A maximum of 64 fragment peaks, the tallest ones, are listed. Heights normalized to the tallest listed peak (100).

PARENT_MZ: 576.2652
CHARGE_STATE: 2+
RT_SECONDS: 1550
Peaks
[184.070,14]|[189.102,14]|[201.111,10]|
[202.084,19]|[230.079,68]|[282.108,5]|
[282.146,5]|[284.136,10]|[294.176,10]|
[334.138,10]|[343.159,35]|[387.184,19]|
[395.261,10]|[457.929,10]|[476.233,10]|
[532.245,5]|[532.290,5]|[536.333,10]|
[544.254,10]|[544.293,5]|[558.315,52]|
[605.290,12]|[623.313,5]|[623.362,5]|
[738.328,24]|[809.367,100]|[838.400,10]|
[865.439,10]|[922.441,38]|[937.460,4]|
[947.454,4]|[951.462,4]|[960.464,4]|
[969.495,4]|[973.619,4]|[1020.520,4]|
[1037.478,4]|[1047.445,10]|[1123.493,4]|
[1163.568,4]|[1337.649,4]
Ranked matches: {"NDLADFAEEK": "near certain"}
Elemental formula: C49H74N12O20
Theoretical neutral mass: 1150.5142 Da
Mass error: +1.4 ppm
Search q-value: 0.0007
Labelled peaks: 809.367 (y7); 230.079 (b2); 922.441 (y8); 343.159 (b3); 738.328 (y6); 202.084 (a2); 387.184 (y3-18); 605.290 (y5-18); 334.138 (ADF internal); 476.233 (y4); 623.313 (y5); 1037.478 (y9)

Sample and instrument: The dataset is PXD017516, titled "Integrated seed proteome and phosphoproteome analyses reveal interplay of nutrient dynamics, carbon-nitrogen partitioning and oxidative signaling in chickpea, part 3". This one is from Cicer arietinum. Phosphoproteome study of chickpea seeds across three sequential developmental phases (nutrient synthesis, accumulation and utilization), spanning the photoheterotrophic developing seed to mature and germinating seeds. TiO2-enriched phosphopeptides from each phase were analysed in triplicate. Digested with trypsin. For these measurements the instrument was TripleTOF 6600.